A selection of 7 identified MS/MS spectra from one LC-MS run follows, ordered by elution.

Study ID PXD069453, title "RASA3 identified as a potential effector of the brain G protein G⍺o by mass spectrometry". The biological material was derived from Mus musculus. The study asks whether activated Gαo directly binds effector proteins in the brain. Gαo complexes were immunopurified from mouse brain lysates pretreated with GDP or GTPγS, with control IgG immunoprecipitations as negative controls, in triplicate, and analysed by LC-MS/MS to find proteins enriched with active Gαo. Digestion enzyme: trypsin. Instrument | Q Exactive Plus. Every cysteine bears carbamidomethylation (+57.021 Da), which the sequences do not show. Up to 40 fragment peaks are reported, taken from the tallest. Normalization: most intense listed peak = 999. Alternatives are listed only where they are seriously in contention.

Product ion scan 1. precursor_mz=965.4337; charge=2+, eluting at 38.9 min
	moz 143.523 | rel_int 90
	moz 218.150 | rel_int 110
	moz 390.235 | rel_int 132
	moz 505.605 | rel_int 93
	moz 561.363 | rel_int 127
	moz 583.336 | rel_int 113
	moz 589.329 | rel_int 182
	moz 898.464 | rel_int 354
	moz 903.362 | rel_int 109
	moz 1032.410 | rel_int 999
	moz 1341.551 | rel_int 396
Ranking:
1. RTEEEEEEPPDAQTAAK (very likely)
Mods: none
Order not shown by the fragments: R1-E7, P9-D11, A12-Q13, T14-A15, A16-K17
Fragment assignments:
	moz 143.523 | rel_int 90 | id none
	moz 218.150 | rel_int 110 | id y2
	moz 390.235 | rel_int 132 | id y4
	moz 505.605 | rel_int 93 | id none
	moz 561.363 | rel_int 127 | id none
	moz 583.336 | rel_int 113 | id none
	moz 589.329 | rel_int 182 | id y6
	moz 898.464 | rel_int 354 | id y9
	moz 903.362 | rel_int 109 | id b7
	moz 1032.410 | rel_int 999 | id b8
	moz 1341.551 | rel_int 396 | id b11

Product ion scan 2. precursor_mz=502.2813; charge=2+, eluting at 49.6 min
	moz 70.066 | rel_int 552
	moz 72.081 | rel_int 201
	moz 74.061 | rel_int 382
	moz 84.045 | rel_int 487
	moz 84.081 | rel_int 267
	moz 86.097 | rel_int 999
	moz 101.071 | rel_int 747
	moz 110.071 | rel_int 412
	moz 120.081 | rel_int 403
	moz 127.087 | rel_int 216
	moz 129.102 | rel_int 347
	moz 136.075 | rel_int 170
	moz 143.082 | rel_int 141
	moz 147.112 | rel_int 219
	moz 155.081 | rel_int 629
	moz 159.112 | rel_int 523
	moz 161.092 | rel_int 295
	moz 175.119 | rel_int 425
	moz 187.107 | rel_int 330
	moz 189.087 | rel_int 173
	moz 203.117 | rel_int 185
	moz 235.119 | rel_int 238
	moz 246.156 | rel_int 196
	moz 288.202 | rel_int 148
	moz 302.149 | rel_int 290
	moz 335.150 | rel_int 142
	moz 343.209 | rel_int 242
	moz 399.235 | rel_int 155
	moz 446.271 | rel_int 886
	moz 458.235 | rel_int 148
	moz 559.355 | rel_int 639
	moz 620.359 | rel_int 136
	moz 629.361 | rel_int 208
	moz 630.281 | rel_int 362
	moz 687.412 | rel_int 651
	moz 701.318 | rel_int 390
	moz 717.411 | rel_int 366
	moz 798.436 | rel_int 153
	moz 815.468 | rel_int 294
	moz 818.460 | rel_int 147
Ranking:
1. TSQQISALR (near certain)
Mods: none
Order not shown by the fragments: T1-S2, S6-A7
Fragment assignments:
	moz 70.066 | rel_int 552 | id none
	moz 72.081 | rel_int 201 | id none
	moz 74.061 | rel_int 382 | id a1
	moz 84.045 | rel_int 487 | id Imm-Q-17
	moz 84.081 | rel_int 267 | id none
	moz 86.097 | rel_int 999 | id Imm-L/I
	moz 101.071 | rel_int 747 | id Imm-Q
	moz 110.071 | rel_int 412 | id none
	moz 120.081 | rel_int 403 | id none
	moz 127.087 | rel_int 216 | id none
	moz 129.102 | rel_int 347 | id none
	moz 136.075 | rel_int 170 | id none
	moz 143.082 | rel_int 141 | id none
	moz 147.112 | rel_int 219 | id none
	moz 155.081 | rel_int 629 | id none
	moz 159.112 | rel_int 523 | id none
	moz 161.092 | rel_int 295 | id a2
	moz 175.119 | rel_int 425 | id y1
	moz 187.107 | rel_int 330 | id none
	moz 189.087 | rel_int 173 | id b2
	moz 203.117 | rel_int 185 | id none
	moz 235.119 | rel_int 238 | id none
	moz 246.156 | rel_int 196 | id none
	moz 288.202 | rel_int 148 | id y2
	moz 302.149 | rel_int 290 | id none
	moz 335.150 | rel_int 142 | id none
	moz 343.209 | rel_int 242 | id none
	moz 399.235 | rel_int 155 | id y7-18(2+)
	moz 446.271 | rel_int 886 | id y4
	moz 458.235 | rel_int 148 | id none
	moz 559.355 | rel_int 639 | id y5
	moz 620.359 | rel_int 136 | id none
	moz 629.361 | rel_int 208 | id none
	moz 630.281 | rel_int 362 | id none
	moz 687.412 | rel_int 651 | id y6
	moz 701.318 | rel_int 390 | id none
	moz 717.411 | rel_int 366 | id none
	moz 798.436 | rel_int 153 | id none
	moz 815.468 | rel_int 294 | id y7
	moz 818.460 | rel_int 147 | id none

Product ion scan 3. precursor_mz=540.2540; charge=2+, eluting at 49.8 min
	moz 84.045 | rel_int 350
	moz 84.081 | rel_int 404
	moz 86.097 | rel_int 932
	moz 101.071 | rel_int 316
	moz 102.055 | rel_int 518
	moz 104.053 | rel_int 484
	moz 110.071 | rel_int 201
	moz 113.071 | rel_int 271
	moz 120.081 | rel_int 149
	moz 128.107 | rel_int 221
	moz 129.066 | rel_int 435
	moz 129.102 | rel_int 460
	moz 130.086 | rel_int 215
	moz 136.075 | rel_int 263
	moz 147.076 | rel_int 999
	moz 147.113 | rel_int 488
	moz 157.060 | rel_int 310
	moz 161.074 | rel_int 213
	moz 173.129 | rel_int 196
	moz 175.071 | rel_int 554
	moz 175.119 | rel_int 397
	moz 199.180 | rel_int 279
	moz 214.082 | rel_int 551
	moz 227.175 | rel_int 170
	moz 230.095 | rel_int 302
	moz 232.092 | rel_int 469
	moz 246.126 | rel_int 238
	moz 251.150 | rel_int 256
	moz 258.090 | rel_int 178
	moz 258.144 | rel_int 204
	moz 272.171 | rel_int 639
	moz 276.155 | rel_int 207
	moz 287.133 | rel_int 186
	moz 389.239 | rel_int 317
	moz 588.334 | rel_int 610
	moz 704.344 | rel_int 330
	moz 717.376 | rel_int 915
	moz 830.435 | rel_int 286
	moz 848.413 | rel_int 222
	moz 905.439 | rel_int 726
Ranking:
1. SSGMEAQLEK (near certain)
Mods: none
Order not shown by the fragments: A6-Q7
Fragment assignments:
	moz 84.045 | rel_int 350 | id Imm-E-18
	moz 84.081 | rel_int 404 | id Imm-K-17
	moz 86.097 | rel_int 932 | id Imm-L/I
	moz 101.071 | rel_int 316 | id Imm-Q
	moz 102.055 | rel_int 518 | id Imm-E
	moz 104.053 | rel_int 484 | id Imm-M
	moz 110.071 | rel_int 201 | id none
	moz 113.071 | rel_int 271 | id none
	moz 120.081 | rel_int 149 | id none
	moz 128.107 | rel_int 221 | id none
	moz 129.066 | rel_int 435 | id none
	moz 129.102 | rel_int 460 | id y1-18
	moz 130.086 | rel_int 215 | id y1-17
	moz 136.075 | rel_int 263 | id none
	moz 147.076 | rel_int 999 | id a2
	moz 147.113 | rel_int 488 | id y1
	moz 157.060 | rel_int 310 | id b2-18
	moz 161.074 | rel_int 213 | id none
	moz 173.129 | rel_int 196 | id none
	moz 175.071 | rel_int 554 | id b2
	moz 175.119 | rel_int 397 | id none
	moz 199.180 | rel_int 279 | id none
	moz 214.082 | rel_int 551 | id b3-18
	moz 227.175 | rel_int 170 | id none
	moz 230.095 | rel_int 302 | id none
	moz 232.092 | rel_int 469 | id b3
	moz 246.126 | rel_int 238 | id none
	moz 251.150 | rel_int 256 | id none
	moz 258.090 | rel_int 178 | id none
	moz 258.144 | rel_int 204 | id y2-18
	moz 272.171 | rel_int 639 | id none
	moz 276.155 | rel_int 207 | id y2
	moz 287.133 | rel_int 186 | id none
	moz 389.239 | rel_int 317 | id y3
	moz 588.334 | rel_int 610 | id y5
	moz 704.344 | rel_int 330 | id none
	moz 717.376 | rel_int 915 | id y6
	moz 830.435 | rel_int 286 | id none
	moz 848.413 | rel_int 222 | id y7
	moz 905.439 | rel_int 726 | id y8

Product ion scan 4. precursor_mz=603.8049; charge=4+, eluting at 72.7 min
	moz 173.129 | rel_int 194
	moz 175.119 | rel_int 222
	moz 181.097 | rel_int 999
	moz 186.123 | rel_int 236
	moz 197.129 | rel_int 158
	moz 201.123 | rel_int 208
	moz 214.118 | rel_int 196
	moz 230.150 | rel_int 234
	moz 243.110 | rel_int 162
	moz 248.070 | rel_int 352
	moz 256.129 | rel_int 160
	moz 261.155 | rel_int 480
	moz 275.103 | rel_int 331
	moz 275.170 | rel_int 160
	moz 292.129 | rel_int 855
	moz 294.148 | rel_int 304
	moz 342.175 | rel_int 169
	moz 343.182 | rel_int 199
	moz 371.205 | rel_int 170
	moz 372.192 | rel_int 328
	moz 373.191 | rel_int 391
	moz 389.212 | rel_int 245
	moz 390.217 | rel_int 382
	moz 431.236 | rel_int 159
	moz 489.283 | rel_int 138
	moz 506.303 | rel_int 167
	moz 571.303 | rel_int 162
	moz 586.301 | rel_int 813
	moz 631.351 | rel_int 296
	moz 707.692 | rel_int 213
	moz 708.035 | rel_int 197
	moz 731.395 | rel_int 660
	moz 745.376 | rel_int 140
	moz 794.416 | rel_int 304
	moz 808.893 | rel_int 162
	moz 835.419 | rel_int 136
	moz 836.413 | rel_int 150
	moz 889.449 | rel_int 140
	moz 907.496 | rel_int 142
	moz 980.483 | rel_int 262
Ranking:
1. YQLSIHEREDSPQSHVLVM(ox)K (very likely)
Mods: oxidation on M19
Order not shown by the fragments: Y1-Q2, L3-R8, E9-D10, S11-V16, L17-V18, M19-K20
Fragment assignments:
	moz 173.129 | rel_int 194 | id none
	moz 175.119 | rel_int 222 | id none
	moz 181.097 | rel_int 999 | id none
	moz 186.123 | rel_int 236 | id none
	moz 197.129 | rel_int 158 | id none
	moz 201.123 | rel_int 208 | id none
	moz 214.118 | rel_int 196 | id none
	moz 230.150 | rel_int 234 | id y2-64
	moz 243.110 | rel_int 162 | id none
	moz 248.070 | rel_int 352 | id none
	moz 256.129 | rel_int 160 | id none
	moz 261.155 | rel_int 480 | id none
	moz 275.103 | rel_int 331 | id b2-17
	moz 275.170 | rel_int 160 | id none
	moz 292.129 | rel_int 855 | id b2
	moz 294.148 | rel_int 304 | id y2
	moz 342.175 | rel_int 169 | id none
	moz 343.182 | rel_int 199 | id b8(3+)
	moz 371.205 | rel_int 170 | id none
	moz 372.192 | rel_int 328 | id none
	moz 373.191 | rel_int 391 | id none
	moz 389.212 | rel_int 245 | id none
	moz 390.217 | rel_int 382 | id none
	moz 431.236 | rel_int 159 | id none
	moz 489.283 | rel_int 138 | id none
	moz 506.303 | rel_int 167 | id y4
	moz 571.303 | rel_int 162 | id y10(2+)
	moz 586.301 | rel_int 813 | id none
	moz 631.351 | rel_int 296 | id none
	moz 707.692 | rel_int 213 | id y18(3+)
	moz 708.035 | rel_int 197 | id none
	moz 731.395 | rel_int 660 | id none
	moz 745.376 | rel_int 140 | id none
	moz 794.416 | rel_int 304 | id none
	moz 808.893 | rel_int 162 | id none
	moz 835.419 | rel_int 136 | id none
	moz 836.413 | rel_int 150 | id none
	moz 889.449 | rel_int 140 | id none
	moz 907.496 | rel_int 142 | id none
	moz 980.483 | rel_int 262 | id none

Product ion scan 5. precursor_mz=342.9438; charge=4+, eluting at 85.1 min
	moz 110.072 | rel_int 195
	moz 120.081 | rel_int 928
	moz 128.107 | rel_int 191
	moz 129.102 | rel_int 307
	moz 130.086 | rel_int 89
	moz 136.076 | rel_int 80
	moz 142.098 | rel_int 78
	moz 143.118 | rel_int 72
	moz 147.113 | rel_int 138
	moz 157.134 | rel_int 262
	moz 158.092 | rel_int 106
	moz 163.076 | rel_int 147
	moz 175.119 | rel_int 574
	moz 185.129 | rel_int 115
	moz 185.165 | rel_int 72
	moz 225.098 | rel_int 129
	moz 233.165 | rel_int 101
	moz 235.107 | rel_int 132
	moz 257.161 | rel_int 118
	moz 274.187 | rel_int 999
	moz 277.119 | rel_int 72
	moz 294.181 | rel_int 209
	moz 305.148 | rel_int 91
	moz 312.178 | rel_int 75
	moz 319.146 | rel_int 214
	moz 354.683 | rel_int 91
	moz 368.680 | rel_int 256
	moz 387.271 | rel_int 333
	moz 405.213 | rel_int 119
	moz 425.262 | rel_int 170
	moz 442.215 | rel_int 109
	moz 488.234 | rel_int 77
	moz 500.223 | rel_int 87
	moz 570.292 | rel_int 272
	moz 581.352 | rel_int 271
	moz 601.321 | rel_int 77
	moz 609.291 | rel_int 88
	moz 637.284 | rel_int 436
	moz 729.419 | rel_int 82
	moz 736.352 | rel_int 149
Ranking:
1. SHFQHVFVIVR (near certain)
Mods: none
Order not shown by the fragments: S1-H2, F3-Q4
Fragment assignments:
	moz 110.072 | rel_int 195 | id Imm-H
	moz 120.081 | rel_int 928 | id Imm-F
	moz 128.107 | rel_int 191 | id none
	moz 129.102 | rel_int 307 | id none
	moz 130.086 | rel_int 89 | id none
	moz 136.076 | rel_int 80 | id none
	moz 142.098 | rel_int 78 | id none
	moz 143.118 | rel_int 72 | id none
	moz 147.113 | rel_int 138 | id none
	moz 157.134 | rel_int 262 | id none
	moz 158.092 | rel_int 106 | id y1-17
	moz 163.076 | rel_int 147 | id none
	moz 175.119 | rel_int 574 | id y1
	moz 185.129 | rel_int 115 | id none
	moz 185.165 | rel_int 72 | id none
	moz 225.098 | rel_int 129 | id b2
	moz 233.165 | rel_int 101 | id none
	moz 235.107 | rel_int 132 | id none
	moz 257.161 | rel_int 118 | id y2-17
	moz 274.187 | rel_int 999 | id y2
	moz 277.119 | rel_int 72 | id none
	moz 294.181 | rel_int 209 | id none
	moz 305.148 | rel_int 91 | id none
	moz 312.178 | rel_int 75 | id none
	moz 319.146 | rel_int 214 | id b5(2+)
	moz 354.683 | rel_int 91 | id none
	moz 368.680 | rel_int 256 | id b6(2+)
	moz 387.271 | rel_int 333 | id y3
	moz 405.213 | rel_int 119 | id none
	moz 425.262 | rel_int 170 | id none
	moz 442.215 | rel_int 109 | id b7(2+)
	moz 488.234 | rel_int 77 | id none
	moz 500.223 | rel_int 87 | id b4
	moz 570.292 | rel_int 272 | id none
	moz 581.352 | rel_int 271 | id none
	moz 601.321 | rel_int 77 | id none
	moz 609.291 | rel_int 88 | id a5
	moz 637.284 | rel_int 436 | id b5
	moz 729.419 | rel_int 82 | id none
	moz 736.352 | rel_int 149 | id b6

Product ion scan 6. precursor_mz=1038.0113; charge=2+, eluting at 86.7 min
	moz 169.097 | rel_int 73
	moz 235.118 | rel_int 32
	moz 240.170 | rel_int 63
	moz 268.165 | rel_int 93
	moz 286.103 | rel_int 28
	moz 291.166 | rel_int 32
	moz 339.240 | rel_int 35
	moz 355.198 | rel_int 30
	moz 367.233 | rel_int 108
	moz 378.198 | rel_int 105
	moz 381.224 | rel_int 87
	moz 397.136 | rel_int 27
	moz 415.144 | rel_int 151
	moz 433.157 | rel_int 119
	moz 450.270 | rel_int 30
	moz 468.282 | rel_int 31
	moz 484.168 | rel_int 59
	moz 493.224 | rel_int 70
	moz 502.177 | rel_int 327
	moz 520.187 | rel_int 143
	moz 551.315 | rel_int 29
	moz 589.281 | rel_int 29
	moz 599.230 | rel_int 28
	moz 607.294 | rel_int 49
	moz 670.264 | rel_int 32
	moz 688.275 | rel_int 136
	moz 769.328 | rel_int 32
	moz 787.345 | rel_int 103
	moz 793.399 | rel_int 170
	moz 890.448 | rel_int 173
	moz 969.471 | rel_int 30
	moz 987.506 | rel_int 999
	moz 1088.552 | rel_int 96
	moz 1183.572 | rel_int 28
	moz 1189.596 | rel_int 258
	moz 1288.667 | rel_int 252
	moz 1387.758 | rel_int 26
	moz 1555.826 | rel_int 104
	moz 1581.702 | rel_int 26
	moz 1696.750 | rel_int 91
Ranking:
1. (ac)-SSDTSPAVVTTPPPPSMPHK (near certain)
Mods: acetylation on the N-terminus
Order not shown by the fragments: S1-T4, P6-A7, P14-M17, P18-K20
Fragment assignments:
	moz 169.097 | rel_int 73 | id internal PA
	moz 235.118 | rel_int 32 | id internal PH
	moz 240.170 | rel_int 63 | id none
	moz 268.165 | rel_int 93 | id internal PAV
	moz 286.103 | rel_int 28 | id none
	moz 291.166 | rel_int 32 | id none
	moz 339.240 | rel_int 35 | id none
	moz 355.198 | rel_int 30 | id internal SPAV
	moz 367.233 | rel_int 108 | id internal PAVV
	moz 378.198 | rel_int 105 | id none
	moz 381.224 | rel_int 87 | id y3
	moz 397.136 | rel_int 27 | id none
	moz 415.144 | rel_int 151 | id b4-18
	moz 433.157 | rel_int 119 | id b4
	moz 450.270 | rel_int 30 | id none
	moz 468.282 | rel_int 31 | id internal PAVVT
	moz 484.168 | rel_int 59 | id none
	moz 493.224 | rel_int 70 | id none
	moz 502.177 | rel_int 327 | id b5-18
	moz 520.187 | rel_int 143 | id b5
	moz 551.315 | rel_int 29 | id none
	moz 589.281 | rel_int 29 | id none
	moz 599.230 | rel_int 28 | id b6-18
	moz 607.294 | rel_int 49 | id none
	moz 670.264 | rel_int 32 | id b7-18
	moz 688.275 | rel_int 136 | id b7
	moz 769.328 | rel_int 32 | id b8-18
	moz 787.345 | rel_int 103 | id b8
	moz 793.399 | rel_int 170 | id y7
	moz 890.448 | rel_int 173 | id y8
	moz 969.471 | rel_int 30 | id none
	moz 987.506 | rel_int 999 | id y9
	moz 1088.552 | rel_int 96 | id y10
	moz 1183.572 | rel_int 28 | id none
	moz 1189.596 | rel_int 258 | id y11
	moz 1288.667 | rel_int 252 | id y12
	moz 1387.758 | rel_int 26 | id none
	moz 1555.826 | rel_int 104 | id y15
	moz 1581.702 | rel_int 26 | id none
	moz 1696.750 | rel_int 91 | id none

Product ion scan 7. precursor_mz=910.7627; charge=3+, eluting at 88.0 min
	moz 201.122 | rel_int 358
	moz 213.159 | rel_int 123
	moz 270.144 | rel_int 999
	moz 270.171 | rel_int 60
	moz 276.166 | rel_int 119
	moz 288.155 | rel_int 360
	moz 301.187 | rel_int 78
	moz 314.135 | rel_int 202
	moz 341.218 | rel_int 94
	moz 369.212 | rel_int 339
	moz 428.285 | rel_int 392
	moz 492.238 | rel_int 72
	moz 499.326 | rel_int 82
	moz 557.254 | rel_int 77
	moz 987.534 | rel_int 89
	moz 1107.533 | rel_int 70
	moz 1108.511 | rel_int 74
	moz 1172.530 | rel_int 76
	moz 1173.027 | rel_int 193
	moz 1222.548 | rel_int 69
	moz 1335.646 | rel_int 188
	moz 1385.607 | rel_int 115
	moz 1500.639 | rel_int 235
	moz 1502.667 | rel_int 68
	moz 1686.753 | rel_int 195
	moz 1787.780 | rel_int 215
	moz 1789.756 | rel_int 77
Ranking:
1. SLSVPTDSGVTSVDYDEEQKTSETR (very likely)
Mods: none
Order not shown by the fragments: S1-L2, P5-V10, S12-V13, E17-T21, S22-E23, T24-R25
Fragment assignments:
	moz 201.122 | rel_int 358 | id b2
	moz 213.159 | rel_int 123 | id none
	moz 270.144 | rel_int 999 | id b3-18
	moz 270.171 | rel_int 60 | id none
	moz 276.166 | rel_int 119 | id y2
	moz 288.155 | rel_int 360 | id b3
	moz 301.187 | rel_int 78 | id none
	moz 314.135 | rel_int 202 | id internal PTD
	moz 341.218 | rel_int 94 | id none
	moz 369.212 | rel_int 339 | id b4-18
	moz 428.285 | rel_int 392 | id none
	moz 492.238 | rel_int 72 | id y4
	moz 499.326 | rel_int 82 | id none
	moz 557.254 | rel_int 77 | id internal PTDSGV
	moz 987.534 | rel_int 89 | id none
	moz 1107.533 | rel_int 70 | id y9
	moz 1108.511 | rel_int 74 | id none
	moz 1172.530 | rel_int 76 | id y21(2+)
	moz 1173.027 | rel_int 193 | id y21(2+) isotope
	moz 1222.548 | rel_int 69 | id y10
	moz 1335.646 | rel_int 188 | id none
	moz 1385.607 | rel_int 115 | id y11
	moz 1500.639 | rel_int 235 | id y12
	moz 1502.667 | rel_int 68 | id none
	moz 1686.753 | rel_int 195 | id y14
	moz 1787.780 | rel_int 215 | id y15
	moz 1789.756 | rel_int 77 | id none